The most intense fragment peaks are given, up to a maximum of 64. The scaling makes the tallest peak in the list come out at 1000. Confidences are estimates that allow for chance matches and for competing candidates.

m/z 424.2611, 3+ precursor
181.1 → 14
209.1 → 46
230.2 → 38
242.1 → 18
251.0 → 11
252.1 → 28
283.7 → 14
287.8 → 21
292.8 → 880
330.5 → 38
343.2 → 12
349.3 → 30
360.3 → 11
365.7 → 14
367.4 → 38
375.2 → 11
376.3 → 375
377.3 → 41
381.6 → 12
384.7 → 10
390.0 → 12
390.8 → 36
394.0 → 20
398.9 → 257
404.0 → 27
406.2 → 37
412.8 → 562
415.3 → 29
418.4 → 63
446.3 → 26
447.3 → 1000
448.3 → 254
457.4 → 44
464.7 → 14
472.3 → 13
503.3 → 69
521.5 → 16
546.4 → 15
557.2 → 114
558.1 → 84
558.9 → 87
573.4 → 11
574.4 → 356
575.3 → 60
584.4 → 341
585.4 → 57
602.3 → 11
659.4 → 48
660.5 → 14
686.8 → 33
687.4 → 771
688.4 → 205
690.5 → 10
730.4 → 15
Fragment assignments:
y2: 447.3
y3++: 292.8
b4: 687.4
b5++: 412.8
y1: 376.3
b3: 574.4
y3: 584.4
b4 13C: 688.4
b2: 503.3
b3 13C: 575.3
y3 13C: 585.4
y1 13C: 377.3
y4++: 349.3
Ranking:
1. (tmt)-LC(cam)AIHAK(tmt) [0.99]
Chemical formula: C51[13C]8H101N13[15N]2O13S
Calculated monoisotopic mass: 1269.7633 Da
Matched intensity: 74%
Backbone bonds with an ion: 5 of 6
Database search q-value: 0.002
Stretches of unproven order: L1-C2

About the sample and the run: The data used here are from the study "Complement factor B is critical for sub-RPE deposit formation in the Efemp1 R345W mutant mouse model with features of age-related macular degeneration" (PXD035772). Species sampled: Mus musculus. Peptides were generated by digestion with trypsin. Mass spectrometer Orbitrap Fusion Lumos, fragmentation CID. Fragment tolerance: 0.5 m/z.